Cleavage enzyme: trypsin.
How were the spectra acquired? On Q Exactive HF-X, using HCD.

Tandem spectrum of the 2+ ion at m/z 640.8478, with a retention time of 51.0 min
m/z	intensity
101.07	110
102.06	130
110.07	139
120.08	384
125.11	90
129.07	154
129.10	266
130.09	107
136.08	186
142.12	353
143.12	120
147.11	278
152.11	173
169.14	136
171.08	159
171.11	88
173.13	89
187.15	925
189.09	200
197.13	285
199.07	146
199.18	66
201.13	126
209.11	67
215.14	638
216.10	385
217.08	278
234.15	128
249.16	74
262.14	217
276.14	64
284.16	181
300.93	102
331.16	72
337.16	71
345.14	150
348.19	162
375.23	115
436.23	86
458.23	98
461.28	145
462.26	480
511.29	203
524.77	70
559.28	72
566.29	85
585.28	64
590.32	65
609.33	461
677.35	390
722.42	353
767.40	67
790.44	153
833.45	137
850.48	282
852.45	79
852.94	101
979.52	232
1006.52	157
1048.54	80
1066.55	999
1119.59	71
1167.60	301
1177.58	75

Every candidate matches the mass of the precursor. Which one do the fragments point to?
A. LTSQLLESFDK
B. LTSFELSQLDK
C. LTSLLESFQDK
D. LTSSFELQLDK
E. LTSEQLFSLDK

Answer: E, LTSEQLFSLDK.

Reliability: confident
Annotation:
1066.55	y9
187.15	a2
215.14	b2
462.26	y4
609.33	y5
120.08	imm(F)
722.42	y6
1167.60	y10
197.13	b2-H2O
850.48	y7
217.08	internal SE
147.11	y1
129.10	y1-H2O
979.52	y8
262.14	y2
189.09	internal TS
284.16	b3-H2O
348.19	internal LFS
171.08	internal TS-H2O
345.14	internal SEQ
199.07	internal SE-H2O
833.45	y7-NH3
102.06	imm(E)
201.13	internal SL
375.23	y3
101.07	imm(Q)
130.09	y1-NH3
458.23	internal SEQL
173.13	internal SL-CO
1048.54	y9-H2O
559.28	b5
524.77	y9-H2O(2+)